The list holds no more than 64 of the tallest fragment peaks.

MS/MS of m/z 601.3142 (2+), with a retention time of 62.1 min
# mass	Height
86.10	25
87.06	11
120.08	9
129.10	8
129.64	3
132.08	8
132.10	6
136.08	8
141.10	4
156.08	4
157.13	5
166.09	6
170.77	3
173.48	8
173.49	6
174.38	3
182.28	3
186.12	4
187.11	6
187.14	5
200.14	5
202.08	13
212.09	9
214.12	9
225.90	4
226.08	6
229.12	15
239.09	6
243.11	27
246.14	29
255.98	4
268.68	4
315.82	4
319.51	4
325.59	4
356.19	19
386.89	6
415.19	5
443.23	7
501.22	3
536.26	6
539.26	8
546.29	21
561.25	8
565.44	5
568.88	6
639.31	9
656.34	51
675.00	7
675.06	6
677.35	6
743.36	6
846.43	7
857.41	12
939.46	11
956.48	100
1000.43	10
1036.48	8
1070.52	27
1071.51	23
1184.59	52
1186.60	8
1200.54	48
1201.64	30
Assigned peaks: 132.10 (y1 +L) | 246.14 (y2 +N) | 546.29 (y5 +SNV) | 846.43 (y8 +SNV) | 243.11 (b2 +NQ) | 356.19 (b3 +I) | 443.23 (b4 +S) | 656.34 (b6 +NV) | 743.36 (b7 +S) | 857.41 (b8 +N) | 956.48 (b9 +V) | 1070.52 (b10 +N) | 229.12 (y2-NH3) | 226.08 (b2-NH3) | 539.26 (b5-H2O) | 639.31 (b6-NH3) | 939.46 (b9-NH3) | 87.06 (a1) | 186.12 (internal-NV-CO) | 187.11 (internal-VS) | 202.08 (internal-SN) | 214.12 (internal-NV) | 415.19 (internal-NVSN) | 86.10 (immonium L/I)
Candidate peptides: {"NQISNVSNVNL": "almost certain"}
Elemental formula: C49H84N16O19; Precursor error: +3.3 ppm; Matched intensity: 55%; Organism: Homo sapiens; Measured neutral mass: 1200.614 Da

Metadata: Origin (species): Homo sapiens. Sample conditions: run type: fraction series; strain: SK-N-MC expressing HLA-A*02:01; material: cells; health: Ewing sarcoma; treatment: untreated; extract: HLA class I peptides (bb7.2 immunoprecipitation); fraction: 6. A protease was not used on the sample before the peptides were measured. Instrument for these spectra: Orbitrap Fusion.